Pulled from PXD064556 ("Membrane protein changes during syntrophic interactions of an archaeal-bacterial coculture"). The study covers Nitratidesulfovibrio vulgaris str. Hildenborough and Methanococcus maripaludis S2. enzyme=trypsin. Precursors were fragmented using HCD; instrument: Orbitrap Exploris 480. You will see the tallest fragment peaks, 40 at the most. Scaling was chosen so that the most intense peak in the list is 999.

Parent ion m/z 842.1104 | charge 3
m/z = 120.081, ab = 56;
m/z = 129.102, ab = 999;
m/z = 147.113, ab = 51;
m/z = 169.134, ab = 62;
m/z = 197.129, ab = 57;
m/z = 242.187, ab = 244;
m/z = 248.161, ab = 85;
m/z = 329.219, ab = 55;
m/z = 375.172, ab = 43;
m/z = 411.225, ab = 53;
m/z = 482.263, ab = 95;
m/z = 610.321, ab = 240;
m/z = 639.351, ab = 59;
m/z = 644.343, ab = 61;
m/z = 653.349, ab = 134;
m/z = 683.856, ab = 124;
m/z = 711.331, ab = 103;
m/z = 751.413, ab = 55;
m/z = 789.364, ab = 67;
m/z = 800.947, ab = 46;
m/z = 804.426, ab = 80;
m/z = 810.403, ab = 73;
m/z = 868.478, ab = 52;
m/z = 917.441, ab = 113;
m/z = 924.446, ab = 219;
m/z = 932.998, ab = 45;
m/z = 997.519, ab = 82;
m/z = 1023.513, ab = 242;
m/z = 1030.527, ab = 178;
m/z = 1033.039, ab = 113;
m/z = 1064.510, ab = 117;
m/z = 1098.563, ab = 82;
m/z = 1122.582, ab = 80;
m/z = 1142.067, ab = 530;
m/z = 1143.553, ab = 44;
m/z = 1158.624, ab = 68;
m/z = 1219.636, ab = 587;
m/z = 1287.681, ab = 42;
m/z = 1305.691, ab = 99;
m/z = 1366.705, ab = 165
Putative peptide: LKSMAEEGALKFPVVNVNDAYTK, 98%
Mods: none
Calculated mass: 2523.3043 Da
Matched intensity: 93%
Bonds covered: 19 of 22
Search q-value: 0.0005
Source protein: S-inosyl-L-homocysteine hydrolase (ahcY, Q6LYR8)
Peaks accounted for:
147.113: y1
248.161: y2
411.225: y3
482.263: y4
711.331: y6
810.403: y7
924.446: y8
1023.513: y9
1122.582: y10
1219.636: y11
610.321: y11^2
1366.705: y12
683.856: y12^2
868.478: y16^2
932.998: y17^2
997.519: y18^2
1033.039: y19^2
1098.563: y20^2
1142.067: y21^2
242.187: b2
329.219: b3
917.441: b9
1030.527: b10
1158.624: b11
1305.691: b12
653.349: b12^2
751.413: b14^2
800.947: b15^2
129.102: y1-H2O
1287.681: b12-H2O
644.343: b12-H2O^2
169.134: int. PV-CO
197.129: int. PV
120.081: imm. F